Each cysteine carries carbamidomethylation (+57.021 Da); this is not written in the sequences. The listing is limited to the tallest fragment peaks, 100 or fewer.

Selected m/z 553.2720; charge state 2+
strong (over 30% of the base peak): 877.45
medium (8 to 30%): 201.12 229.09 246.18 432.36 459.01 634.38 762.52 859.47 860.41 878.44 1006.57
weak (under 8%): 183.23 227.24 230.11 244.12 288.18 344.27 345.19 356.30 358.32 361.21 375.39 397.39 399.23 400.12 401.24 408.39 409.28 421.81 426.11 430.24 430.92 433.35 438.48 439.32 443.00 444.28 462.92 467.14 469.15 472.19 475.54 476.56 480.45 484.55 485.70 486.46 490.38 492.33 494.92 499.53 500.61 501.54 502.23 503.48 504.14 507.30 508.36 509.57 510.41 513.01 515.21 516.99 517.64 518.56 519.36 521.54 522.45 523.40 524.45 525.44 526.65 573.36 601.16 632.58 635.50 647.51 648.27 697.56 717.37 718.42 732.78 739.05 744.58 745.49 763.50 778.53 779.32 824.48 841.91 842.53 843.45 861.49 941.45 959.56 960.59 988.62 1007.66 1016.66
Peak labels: y2 246.18 | y3 375.39 | y4 432.36 | y6 634.38 | y7 762.52 | y8 877.45 | y9 1006.57 | b2 229.09 | b3 344.27 | b4 472.19 | b5 573.36 | b9 959.56 | y8-H2O 859.47 | b8-NH3 843.45 | b9-H2O 941.45 | a2 201.12 | y4 iso1 433.35 | y6 iso1 635.50 | y7 iso1 763.50 | y8 iso1 878.44 | b9 iso1 960.59 | y9 iso1 1007.66
Putative peptide: VEDQTTGEVK, probability 99%
Calculated monoisotopic mass: 1104.5299 Da
Precursor error: -0.4 ppm
Matched intensity: 53%
Bond coverage: 9 of 9
Measured neutral mass: 1104.529 Da
Residues the ladder does not order: none

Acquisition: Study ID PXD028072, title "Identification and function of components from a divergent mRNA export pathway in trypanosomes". In terms of species, the sample is from Trypanosoma cruzi Dm28c. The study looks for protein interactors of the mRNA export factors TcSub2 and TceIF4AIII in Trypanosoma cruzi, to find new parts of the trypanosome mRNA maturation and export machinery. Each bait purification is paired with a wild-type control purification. Sample conditions: strain: Dm28c; treatment: pull-down bait TceIF4AIII. Proteolytic enzyme: trypsin. Data were collected on LTQ Orbitrap XL ETD. Expect fragment mass errors of up to 0.5 m/z.